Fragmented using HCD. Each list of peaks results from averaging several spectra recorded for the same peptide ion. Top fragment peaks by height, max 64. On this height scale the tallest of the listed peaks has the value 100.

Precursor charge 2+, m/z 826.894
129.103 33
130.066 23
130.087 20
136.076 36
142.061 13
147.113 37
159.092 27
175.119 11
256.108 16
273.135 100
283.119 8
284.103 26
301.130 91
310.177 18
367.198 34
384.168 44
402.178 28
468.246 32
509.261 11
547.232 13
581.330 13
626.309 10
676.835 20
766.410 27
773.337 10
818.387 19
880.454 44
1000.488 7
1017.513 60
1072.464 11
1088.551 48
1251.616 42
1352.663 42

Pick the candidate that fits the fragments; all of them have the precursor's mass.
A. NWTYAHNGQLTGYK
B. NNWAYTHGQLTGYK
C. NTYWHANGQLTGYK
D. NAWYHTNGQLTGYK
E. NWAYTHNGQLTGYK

Answer: A
The counts of b and y ions that match are 18 for A, 7 for B, 10 for C, 9 for D and 14 for E.

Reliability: 99%
Peak identities: [(273.14, "a2+"), (301.13, "b2+"), (1017.51, "y9+"), (1088.55, "y10+"), (384.17, "b3-H2O+"), (880.45, "y8+"), (1251.62, "y11+"), (1352.66, "y12+"), (147.11, "y1+"), (136.08, "immonium Y"), (367.20, "y3+"), (129.10, "y1-H2O+"), (468.25, "y4+"), (402.18, "b3+"), (159.09, "immonium W"), (766.41, "y7+"), (284.10, "b2-NH3+"), (676.84, "y12++"), (130.09, "y1-NH3+"), (818.39, "parent-NH3++"), (310.18, "y2+"), (581.33, "y5+"), (547.23, "b4-H2O+"), (509.26, "y9++"), (1072.46, "b9+"), (773.34, "b6+"), (626.31, "y11++"), (283.12, "b2-H2O+"), (1000.49, "y9-NH3+")]